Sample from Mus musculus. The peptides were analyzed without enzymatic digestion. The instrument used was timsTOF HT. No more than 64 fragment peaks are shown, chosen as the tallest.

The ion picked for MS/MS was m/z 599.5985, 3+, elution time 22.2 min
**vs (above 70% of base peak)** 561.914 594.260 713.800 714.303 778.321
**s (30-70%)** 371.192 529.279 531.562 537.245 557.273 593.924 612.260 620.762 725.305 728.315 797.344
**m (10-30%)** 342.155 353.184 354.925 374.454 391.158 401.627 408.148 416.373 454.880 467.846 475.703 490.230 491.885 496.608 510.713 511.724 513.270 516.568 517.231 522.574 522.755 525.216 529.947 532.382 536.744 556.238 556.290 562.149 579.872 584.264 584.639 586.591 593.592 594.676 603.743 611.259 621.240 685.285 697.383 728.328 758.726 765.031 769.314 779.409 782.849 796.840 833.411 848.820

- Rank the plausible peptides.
  [Acetyl]-AKEWGYASHNGPDHW, probability 99%

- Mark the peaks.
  {"342.155": "y2", "611.259": "y5", "725.305": "y6", "510.713": "y9++", "620.762": "y11++", "713.800": "y12++", "778.321": "y13++", "561.914": "y14+++", "371.192": "b3", "557.273": "b4", "536.744": "b9++", "728.315": "b13++", "796.840": "b14++", "769.314": "y13-H2O++", "353.184": "b3-H2O", "529.279": "a4", "593.592": "prec-H2O+++", "593.924": "prec-NH3+++", "594.260": "prec-NH3+++ isotope", "714.303": "y12++ isotope"}